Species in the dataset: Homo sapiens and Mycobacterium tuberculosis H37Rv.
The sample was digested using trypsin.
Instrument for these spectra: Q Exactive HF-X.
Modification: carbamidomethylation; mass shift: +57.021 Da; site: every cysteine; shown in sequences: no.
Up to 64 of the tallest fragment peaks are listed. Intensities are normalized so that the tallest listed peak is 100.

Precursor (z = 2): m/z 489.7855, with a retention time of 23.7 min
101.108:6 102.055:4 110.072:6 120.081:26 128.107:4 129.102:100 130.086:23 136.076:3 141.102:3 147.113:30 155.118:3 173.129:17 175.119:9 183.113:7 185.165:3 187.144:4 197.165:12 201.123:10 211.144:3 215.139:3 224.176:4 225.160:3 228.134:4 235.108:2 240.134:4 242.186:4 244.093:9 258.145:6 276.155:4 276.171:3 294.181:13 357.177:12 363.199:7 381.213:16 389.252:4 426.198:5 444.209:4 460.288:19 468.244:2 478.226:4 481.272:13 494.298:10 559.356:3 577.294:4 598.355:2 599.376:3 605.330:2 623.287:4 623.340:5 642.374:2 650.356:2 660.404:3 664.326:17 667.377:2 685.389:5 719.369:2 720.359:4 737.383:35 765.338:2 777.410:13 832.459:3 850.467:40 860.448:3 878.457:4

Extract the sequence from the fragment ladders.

Precursor record: m/z 489.7855 | charge 2+ | neutral mass 977.556 Da.

y-ion series, C-terminus onward, starting at 19.018 (water plus a proton):
y1 147.113: +128.095 = K
y2 294.181: +147.068 = F
y3 381.213: +87.032 = S
y4 494.298: +113.085 = L/I
y5 623.340: +129.042 = E
y6 737.383: +114.043 = N
y7 850.467: +113.084 = L/I
From the last y ion up to MH+: 128.10 = K

From a start of one proton (1.007), the b ions read from the N-terminal end:
b2 242.186: +241.179 = tentatively K + L/I, order unknown
b 598.355: +356.169 = residues not identified by this step
b 685.389: +87.034 = S
b 832.459: +147.070 = F
MH+ minus water minus the last b ion: 128.09 = K

Calculated mass 977.555 Da; matched peptide KLNELSFK. Note that the steps do not separate L from I.

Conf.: very high
What each peak is: {"a1": 101.108, "E immonium": 102.055, "F immonium": 120.081, "y1-H2O": 129.102, "y1-NH3": 130.086, "y1": 147.113, "LS-CO internal": 173.129, "LS-H2O internal": 183.113, "LS internal": 201.123, "b2-H2O": 224.176, "b2-NH3": 225.160, "LN internal": 228.134, "SF internal": 235.108, "b2": 242.186, "NE internal": 244.093, "y2-H2O": 276.171, "y2": 294.181, "LNE internal": 357.177, "y3-H2O": 363.199, "y3": 381.213, "NELS internal": 444.209, "b4-NH3": 468.244, "precursor-NH3++": 481.272, "y4": 494.298, "b5": 598.355, "y5-H2O": 605.330, "y5": 623.340, "b6-H2O": 667.377, "b6": 685.389, "y6-H2O": 719.369, "y6-NH3": 720.359, "y6": 737.383, "b7": 832.459, "y7": 850.467}